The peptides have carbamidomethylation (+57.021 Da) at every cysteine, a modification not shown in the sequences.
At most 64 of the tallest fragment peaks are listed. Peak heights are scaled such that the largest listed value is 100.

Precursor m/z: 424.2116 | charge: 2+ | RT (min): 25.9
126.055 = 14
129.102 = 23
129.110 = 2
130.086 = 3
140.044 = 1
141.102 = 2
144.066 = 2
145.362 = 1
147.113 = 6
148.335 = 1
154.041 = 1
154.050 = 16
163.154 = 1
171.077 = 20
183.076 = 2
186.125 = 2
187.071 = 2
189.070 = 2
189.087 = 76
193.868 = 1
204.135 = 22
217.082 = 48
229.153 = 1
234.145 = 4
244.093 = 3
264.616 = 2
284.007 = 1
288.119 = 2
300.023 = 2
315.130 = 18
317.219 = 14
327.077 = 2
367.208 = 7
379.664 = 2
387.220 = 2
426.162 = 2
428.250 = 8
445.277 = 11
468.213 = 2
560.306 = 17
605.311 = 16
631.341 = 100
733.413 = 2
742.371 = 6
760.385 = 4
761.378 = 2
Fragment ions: y1-H2O 129.102, y1-NH3 130.086, y1 147.113, y2-H2O 186.125, int(AD) 187.071, a2 189.087, y2 204.135, b2 217.082, int(DQ) 244.093, b3 288.119, int(ADQ) 315.130, y3 317.219, y4-NH3 428.250, y4 445.277, y5 560.306, y6 631.341, y7-H2O 742.371, y7 760.385
Best hit: SEADQLGK 99%
Mods: none | Elemental formula: C34H58N10O15 | Calculated mass: 846.4083 Da | Error: +0.4 ppm | Share of listed intensity explained: 76% | Cleavages seen: 7 of 7 | Species: Homo sapiens | Neutral mass: 846.409 Da | Order not shown by the fragments: none

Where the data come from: The sample was obtained from Homo sapiens. Note that fragmentation was by HCD.